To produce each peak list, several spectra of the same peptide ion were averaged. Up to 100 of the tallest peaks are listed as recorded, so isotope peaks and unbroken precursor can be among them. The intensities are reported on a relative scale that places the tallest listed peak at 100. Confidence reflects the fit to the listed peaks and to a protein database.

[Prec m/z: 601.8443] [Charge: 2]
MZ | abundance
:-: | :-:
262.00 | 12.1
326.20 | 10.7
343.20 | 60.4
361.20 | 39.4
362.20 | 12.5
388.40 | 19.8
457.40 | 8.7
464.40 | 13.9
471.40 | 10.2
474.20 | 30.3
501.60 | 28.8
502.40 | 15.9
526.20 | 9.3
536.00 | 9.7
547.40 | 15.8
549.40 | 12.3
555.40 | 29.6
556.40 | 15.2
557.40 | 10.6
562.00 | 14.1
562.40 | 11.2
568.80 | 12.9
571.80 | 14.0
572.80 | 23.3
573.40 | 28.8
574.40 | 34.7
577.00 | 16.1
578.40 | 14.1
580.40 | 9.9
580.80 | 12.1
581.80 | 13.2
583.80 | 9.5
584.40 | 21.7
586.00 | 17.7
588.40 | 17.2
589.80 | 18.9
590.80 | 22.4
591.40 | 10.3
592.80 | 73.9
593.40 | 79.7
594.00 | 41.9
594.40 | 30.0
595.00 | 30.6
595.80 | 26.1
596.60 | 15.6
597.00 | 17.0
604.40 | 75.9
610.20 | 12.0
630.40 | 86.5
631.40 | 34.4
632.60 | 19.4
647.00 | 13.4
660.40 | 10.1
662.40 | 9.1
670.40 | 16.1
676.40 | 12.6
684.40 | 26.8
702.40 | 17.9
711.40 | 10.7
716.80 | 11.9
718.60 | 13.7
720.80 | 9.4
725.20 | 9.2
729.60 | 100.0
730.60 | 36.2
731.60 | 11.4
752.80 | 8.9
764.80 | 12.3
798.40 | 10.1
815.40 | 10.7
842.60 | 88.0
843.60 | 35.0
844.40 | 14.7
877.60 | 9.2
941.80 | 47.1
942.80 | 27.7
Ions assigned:
* 388.40 = y3 +LQK
* 501.60 = y4 +L
* 630.40 = y5 +E
* 729.60 = y6 +V
* 842.60 = y7 +L
* 941.80 = y8 +V
* 262.00 = b2 +C[+57.0215]T
* 361.20 = b3 +V
* 474.20 = b4 +L
* 573.40 = b5 +V
* 702.40 = b6 +E
* 815.40 = b7 +L
* 343.20 = b3-H2O
* 555.40 = b5-H2O
* 684.40 = b6-H2O
* 592.80 = prec-H2O^2
* 362.20 = b3 iso1
* 631.40 = y5 iso1
* 730.60 = y6 iso1
* 843.60 = y7 iso1
* 942.80 = y8 iso1
Suggested sequence: C[+57.0215]TVLVELLQK
Reliability: 99%
Close rivals: none
Chemical formula: C53H95N13O16S
Calculated monoisotopic mass: 1201.6740 Da
Bond coverage: 6 of 9
Order not shown by the fragments: C1-T2, L8-K10

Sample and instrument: Derived from Danio rerio. How were the ions fragmented? By CID. Fragment masses are of low resolution, good to about 0.5 m/z.